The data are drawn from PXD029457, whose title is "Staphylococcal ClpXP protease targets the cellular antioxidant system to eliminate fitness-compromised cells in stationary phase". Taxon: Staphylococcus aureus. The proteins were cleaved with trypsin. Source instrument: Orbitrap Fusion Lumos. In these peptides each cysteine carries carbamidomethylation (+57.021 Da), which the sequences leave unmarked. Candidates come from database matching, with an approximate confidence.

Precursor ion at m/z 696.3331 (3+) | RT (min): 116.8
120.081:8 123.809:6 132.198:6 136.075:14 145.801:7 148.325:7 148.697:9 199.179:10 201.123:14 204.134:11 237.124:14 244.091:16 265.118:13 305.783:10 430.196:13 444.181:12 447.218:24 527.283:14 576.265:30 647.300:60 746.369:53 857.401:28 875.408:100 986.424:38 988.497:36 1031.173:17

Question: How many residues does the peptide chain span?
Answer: Number of residues: 18.

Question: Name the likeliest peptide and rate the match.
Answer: YTLSDYNELIEVAENEGK
Match confidence: 99%

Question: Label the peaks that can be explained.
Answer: 204.134 -> y2, 447.218 -> y4, 576.265 -> y5, 647.300 -> y6, 746.369 -> y7, 875.408 -> y8, 988.497 -> y9, 265.118 -> b2, 986.424 -> b8, 430.196 -> y4-NH3, 857.401 -> y8-H2O, 237.124 -> a2, 201.123 -> int LS, 244.091 -> int NE, 136.075 -> imm. Y

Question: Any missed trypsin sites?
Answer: No missed sites.

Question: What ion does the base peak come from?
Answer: The signal at m/z 875.408 is annotated y8: the last 8 residues (EVAENEGK), charge 1+.

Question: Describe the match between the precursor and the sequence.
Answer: The theoretical value, m/z 696.3320, yields a relative error of +1.5 ppm.

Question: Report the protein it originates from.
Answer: Orotate phosphoribosyltransferase (pyrE, P65916), residues 169 to 186.